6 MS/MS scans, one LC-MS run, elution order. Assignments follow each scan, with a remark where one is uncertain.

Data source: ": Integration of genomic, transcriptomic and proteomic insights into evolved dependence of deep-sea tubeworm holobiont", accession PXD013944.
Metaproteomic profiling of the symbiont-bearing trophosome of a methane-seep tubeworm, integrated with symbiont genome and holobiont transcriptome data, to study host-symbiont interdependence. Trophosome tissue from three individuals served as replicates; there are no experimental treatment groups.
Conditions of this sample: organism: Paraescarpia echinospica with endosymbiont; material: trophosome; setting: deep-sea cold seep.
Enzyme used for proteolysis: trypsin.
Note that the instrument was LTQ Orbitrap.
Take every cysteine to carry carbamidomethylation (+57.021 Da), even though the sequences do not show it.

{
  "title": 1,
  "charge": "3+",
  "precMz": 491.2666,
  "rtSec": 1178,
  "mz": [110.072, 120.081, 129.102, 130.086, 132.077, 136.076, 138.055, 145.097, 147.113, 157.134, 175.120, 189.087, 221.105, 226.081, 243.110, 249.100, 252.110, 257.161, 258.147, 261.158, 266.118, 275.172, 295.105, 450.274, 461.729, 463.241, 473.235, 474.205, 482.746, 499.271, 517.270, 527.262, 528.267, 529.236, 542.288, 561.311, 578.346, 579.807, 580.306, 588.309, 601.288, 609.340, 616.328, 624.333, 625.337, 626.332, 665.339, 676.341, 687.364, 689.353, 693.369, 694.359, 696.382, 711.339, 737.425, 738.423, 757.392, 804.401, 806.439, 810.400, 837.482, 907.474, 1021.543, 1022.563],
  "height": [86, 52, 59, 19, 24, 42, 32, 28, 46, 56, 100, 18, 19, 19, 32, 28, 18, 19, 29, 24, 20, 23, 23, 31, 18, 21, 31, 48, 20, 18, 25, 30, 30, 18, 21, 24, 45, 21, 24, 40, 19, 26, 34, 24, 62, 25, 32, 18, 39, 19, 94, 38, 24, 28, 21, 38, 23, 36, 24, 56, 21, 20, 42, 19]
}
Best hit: ALQHNTIDQFKR as its M+1 isotope
Conf.: 0.99
Annotation:
175.120 y1
693.369 y5
110.072 imm(H)
157.134 a2
120.081 imm(F)
578.346 y4
1021.543 y8
665.339 b6
580.306 y9++ isotope
561.311 y4-NH3
579.807 y9++
676.341 y5-NH3

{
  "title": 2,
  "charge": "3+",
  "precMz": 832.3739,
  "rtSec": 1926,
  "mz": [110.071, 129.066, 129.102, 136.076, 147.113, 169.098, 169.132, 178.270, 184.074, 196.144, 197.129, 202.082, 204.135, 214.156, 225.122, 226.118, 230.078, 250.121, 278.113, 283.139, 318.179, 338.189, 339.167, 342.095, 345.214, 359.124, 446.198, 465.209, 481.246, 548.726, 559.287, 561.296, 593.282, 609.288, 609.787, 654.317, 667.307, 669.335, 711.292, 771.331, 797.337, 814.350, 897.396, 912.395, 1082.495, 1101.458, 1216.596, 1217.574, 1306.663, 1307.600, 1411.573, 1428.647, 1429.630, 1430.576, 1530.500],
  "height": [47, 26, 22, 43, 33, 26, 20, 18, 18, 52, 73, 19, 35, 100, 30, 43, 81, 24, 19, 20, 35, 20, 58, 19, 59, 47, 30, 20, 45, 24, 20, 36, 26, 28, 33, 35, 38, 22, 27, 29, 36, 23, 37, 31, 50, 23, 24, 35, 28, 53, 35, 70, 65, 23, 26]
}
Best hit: QINYGDTHHPAFSETEGEYNGK as its M+1 isotope
Conf.: 0.90
Annotation:
214.156 a2
1428.647 y13
339.167 b3-NH3
110.071 imm(H)
481.246 y4
136.076 imm(Y)
667.307 y6
897.396 y8
204.135 y2
318.179 y3
147.113 y1
912.395 b8-NH3
225.122 b2-NH3
548.726 y10-NH3++
129.102 y1-H2O
465.209 b8++
338.189 b3-H2O

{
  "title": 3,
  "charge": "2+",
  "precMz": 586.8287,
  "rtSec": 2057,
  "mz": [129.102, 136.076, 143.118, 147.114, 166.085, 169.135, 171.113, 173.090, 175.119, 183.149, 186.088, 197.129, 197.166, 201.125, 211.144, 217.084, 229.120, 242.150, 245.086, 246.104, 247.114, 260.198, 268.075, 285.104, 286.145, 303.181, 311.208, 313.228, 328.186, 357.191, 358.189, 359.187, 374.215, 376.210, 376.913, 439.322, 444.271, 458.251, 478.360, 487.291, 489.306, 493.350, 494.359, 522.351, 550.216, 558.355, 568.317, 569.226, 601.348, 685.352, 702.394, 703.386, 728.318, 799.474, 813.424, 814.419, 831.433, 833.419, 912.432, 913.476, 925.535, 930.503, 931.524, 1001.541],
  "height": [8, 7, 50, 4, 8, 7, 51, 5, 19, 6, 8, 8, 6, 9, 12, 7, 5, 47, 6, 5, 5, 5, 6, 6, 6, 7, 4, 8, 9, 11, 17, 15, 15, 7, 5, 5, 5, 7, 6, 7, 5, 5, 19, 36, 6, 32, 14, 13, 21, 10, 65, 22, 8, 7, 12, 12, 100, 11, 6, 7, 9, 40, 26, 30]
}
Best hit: GLAVETNLAQR as its M+1 isotope
Conf.: 0.99
Annotation:
831.433 y7
702.394 y6
171.113 b2
143.118 a2
242.150 b3
930.503 y8
1001.541 y9
601.348 y5
175.119 y1
374.215 y3
813.424 y7-H2O
357.191 y3-NH3
685.352 b7
201.125 int. VE-CO
303.181 y2
913.476 y8-NH3
229.120 int. VE

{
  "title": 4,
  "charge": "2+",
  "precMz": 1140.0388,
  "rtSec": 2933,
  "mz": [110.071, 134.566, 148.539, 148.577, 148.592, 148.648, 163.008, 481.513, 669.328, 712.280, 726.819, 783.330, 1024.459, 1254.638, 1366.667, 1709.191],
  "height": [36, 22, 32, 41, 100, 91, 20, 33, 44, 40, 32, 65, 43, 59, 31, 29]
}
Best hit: AWDHSDALQGPNGFLHEQGAK as its M+1 isotope
Conf.: 0.60
Annotation:
1254.638 y12
669.328 y6
1024.459 b9
712.280 b6
110.071 imm(H)

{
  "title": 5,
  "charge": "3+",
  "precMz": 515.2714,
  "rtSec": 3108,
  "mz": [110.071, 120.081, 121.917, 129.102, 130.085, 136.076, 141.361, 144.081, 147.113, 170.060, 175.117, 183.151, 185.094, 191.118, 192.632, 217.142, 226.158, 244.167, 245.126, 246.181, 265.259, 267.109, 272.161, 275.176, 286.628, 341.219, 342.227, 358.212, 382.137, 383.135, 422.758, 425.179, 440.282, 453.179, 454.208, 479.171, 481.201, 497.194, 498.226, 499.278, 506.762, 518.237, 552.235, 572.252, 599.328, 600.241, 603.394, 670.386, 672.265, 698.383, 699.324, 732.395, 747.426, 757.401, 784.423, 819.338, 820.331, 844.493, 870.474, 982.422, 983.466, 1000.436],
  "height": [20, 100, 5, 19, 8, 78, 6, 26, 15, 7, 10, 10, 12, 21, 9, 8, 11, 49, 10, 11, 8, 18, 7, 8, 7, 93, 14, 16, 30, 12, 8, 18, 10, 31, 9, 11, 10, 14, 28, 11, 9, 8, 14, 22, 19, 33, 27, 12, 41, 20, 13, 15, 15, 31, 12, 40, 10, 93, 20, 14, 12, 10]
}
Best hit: FADEHVPGSPFLVK as its M+1 isotope
Conf.: 0.75
Annotation:
120.081 imm(F)
844.493 y8
600.241 b5
382.137 int. DEH
603.394 y5
572.252 a5
191.118 a2
110.071 imm(H)
129.102 y1-H2O
358.212 int. PFL
147.113 y1
747.426 y7
699.324 b6
246.181 y2
481.201 int. DEHV
422.758 y8++
130.085 y1-NH3

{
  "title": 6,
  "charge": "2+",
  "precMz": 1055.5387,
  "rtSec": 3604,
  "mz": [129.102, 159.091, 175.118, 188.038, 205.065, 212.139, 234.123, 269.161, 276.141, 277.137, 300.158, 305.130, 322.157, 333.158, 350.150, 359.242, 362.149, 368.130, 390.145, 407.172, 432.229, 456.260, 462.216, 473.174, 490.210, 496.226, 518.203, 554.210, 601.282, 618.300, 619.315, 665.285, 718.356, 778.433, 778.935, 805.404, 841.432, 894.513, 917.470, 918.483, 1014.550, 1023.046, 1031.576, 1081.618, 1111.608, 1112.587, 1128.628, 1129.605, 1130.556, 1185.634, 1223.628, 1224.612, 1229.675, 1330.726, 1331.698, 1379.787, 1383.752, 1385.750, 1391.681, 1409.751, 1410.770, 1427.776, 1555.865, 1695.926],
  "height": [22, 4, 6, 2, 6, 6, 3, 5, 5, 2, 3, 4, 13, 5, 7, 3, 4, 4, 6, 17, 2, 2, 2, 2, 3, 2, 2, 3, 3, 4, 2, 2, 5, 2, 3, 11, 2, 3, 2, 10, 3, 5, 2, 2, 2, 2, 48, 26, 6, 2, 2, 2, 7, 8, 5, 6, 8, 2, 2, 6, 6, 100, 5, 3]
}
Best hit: WYGM[Oxidation]KPTTPIISGGMNALR as its M+1 isotope
Conf.: 0.99
Annotation:
1427.776 y14
1128.628 y11
407.172 b3
322.157 a2
805.404 y8
918.483 y9
1330.726 y13
350.150 b2
1229.675 y12
205.065 int. GM[Oxidation]
175.118 y1
1409.751 y14-H2O
276.141 int. M[Oxidation]K
333.158 int. GM[Oxidation]K
1555.865 y15
718.356 y7
368.130 int. YGM[Oxidation]
159.091 imm(W)
490.210 b4-CH4SO
554.210 b4
359.242 y3
300.158 int. PTT
1014.550 y10-NH3
1695.926 y17-CH4SO
778.935 y15++ isotope
1031.576 y10
778.433 y15++
1111.608 y11-NH3
456.260 y4-NH3
665.285 b5-NH3
1391.681 b12
496.226 int. YGM[Oxidation]K